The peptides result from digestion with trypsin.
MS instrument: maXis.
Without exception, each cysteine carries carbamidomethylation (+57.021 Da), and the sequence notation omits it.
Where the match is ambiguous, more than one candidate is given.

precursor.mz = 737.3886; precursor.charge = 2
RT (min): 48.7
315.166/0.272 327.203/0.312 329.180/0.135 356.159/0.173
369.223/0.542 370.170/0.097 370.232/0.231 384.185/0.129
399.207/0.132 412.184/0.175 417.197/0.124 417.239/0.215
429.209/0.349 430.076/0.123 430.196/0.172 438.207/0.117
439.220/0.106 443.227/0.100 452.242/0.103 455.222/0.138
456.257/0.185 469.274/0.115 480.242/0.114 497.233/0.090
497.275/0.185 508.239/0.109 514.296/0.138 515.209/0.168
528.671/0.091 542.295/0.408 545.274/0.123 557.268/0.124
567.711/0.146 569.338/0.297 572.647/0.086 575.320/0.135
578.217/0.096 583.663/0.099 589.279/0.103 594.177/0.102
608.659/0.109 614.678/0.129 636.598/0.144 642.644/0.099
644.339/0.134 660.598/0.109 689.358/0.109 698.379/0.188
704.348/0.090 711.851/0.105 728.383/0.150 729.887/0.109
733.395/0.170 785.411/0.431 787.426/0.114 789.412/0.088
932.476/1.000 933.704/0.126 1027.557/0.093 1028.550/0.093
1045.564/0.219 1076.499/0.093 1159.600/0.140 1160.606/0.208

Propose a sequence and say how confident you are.
- TNVNIFSELSPPR (confidence 99%)

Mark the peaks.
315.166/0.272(b_3) 327.203/0.312(internal VNI) 329.180/0.135(unassigned) 356.159/0.173(unassigned)
369.223/0.542(y_3) 370.170/0.097(unassigned) 370.232/0.231(unassigned) 384.185/0.129(unassigned)
399.207/0.132(unassigned) 412.184/0.175(b_4-NH3) 417.197/0.124(internal SELS) 417.239/0.215(unassigned)
429.209/0.349(b_4) 430.076/0.123(unassigned) 430.196/0.172(unassigned) 438.207/0.117(unassigned)
439.220/0.106(unassigned) 443.227/0.100(unassigned) 452.242/0.103(unassigned) 455.222/0.138(unassigned)
456.257/0.185(y_4) 469.274/0.115(unassigned) 480.242/0.114(unassigned) 497.233/0.090(unassigned)
497.275/0.185(unassigned) 508.239/0.109(unassigned) 514.296/0.138(a_5) 515.209/0.168(unassigned)
528.671/0.091(unassigned) 542.295/0.408(b_5) 545.274/0.123(unassigned) 557.268/0.124(unassigned)
567.711/0.146(unassigned) 569.338/0.297(y_5) 572.647/0.086(unassigned) 575.320/0.135(unassigned)
578.217/0.096(unassigned) 583.663/0.099(unassigned) 589.279/0.103(unassigned) 594.177/0.102(unassigned)
608.659/0.109(unassigned) 614.678/0.129(unassigned) 636.598/0.144(unassigned) 642.644/0.099(unassigned)
644.339/0.134(unassigned) 660.598/0.109(unassigned) 689.358/0.109(b_6) 698.379/0.188(y_6)
704.348/0.090(unassigned) 711.851/0.105(unassigned) 728.383/0.150(p-H2O++) 729.887/0.109(unassigned)
733.395/0.170(unassigned) 785.411/0.431(y_7) 787.426/0.114(unassigned) 789.412/0.088(unassigned)
932.476/1.000(y_8) 933.704/0.126(unassigned) 1027.557/0.093(y_9-H2O) 1028.550/0.093(y_9-NH3)
1045.564/0.219(y_9) 1076.499/0.093(unassigned) 1159.600/0.140(y_10) 1160.606/0.208(unassigned)

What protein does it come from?
G protein-coupled receptor class C group 5 member A (GPRC5A, F1N6N2, Bos taurus), residues 160 to 172.